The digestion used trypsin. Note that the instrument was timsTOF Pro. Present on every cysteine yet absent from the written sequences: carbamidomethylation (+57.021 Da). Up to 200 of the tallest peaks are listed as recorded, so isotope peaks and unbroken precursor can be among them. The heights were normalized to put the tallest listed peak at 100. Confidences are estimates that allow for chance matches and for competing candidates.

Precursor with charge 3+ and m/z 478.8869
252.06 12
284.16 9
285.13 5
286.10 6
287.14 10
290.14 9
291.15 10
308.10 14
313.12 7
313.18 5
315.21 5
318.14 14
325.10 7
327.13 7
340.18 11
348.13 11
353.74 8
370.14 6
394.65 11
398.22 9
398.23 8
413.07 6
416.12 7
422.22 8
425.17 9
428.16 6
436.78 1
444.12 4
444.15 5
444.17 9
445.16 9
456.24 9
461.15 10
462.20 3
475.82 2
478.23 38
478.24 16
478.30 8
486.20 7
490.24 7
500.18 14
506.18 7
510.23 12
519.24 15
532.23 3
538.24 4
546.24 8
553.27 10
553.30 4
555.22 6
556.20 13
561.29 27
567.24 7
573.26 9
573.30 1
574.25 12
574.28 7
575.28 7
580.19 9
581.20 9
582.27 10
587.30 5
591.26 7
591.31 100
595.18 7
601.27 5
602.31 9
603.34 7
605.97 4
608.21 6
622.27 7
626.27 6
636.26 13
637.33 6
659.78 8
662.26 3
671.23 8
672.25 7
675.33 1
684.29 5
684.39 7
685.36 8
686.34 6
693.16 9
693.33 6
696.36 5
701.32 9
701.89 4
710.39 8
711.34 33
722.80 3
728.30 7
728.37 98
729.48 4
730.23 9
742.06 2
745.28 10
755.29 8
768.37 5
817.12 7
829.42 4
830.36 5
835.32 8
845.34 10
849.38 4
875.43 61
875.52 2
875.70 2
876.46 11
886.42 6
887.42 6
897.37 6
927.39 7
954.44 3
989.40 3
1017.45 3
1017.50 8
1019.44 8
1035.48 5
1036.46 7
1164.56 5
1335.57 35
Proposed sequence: VGDQCFHLSTDR
Probability: 99%
Mods: only the fixed ones
Chemical formula: C59H91N19O21S
Theoretical neutral mass: 1433.6358 Da
Intensity explained: 33%
Cleavages seen: 7 of 11
Observed mass: 1433.639 Da
Marked peaks:
* 591.31 = y5
* 728.37 = y6
* 875.43 = y7
* 1335.57 = y11
* 711.34 = y6-NH3
* 582.27 = y9++
* 461.15 = internal GDQC
* 290.14 = y2
* 445.16 = internal CFH
* 398.22 = internal FHL
* 573.26 = b10++
* 659.78 = y11-NH3++
* 574.28 = y5-NH3
* 1035.48 = y8
* 1017.45 = y8-H2O
* 573.30 = y5-H2O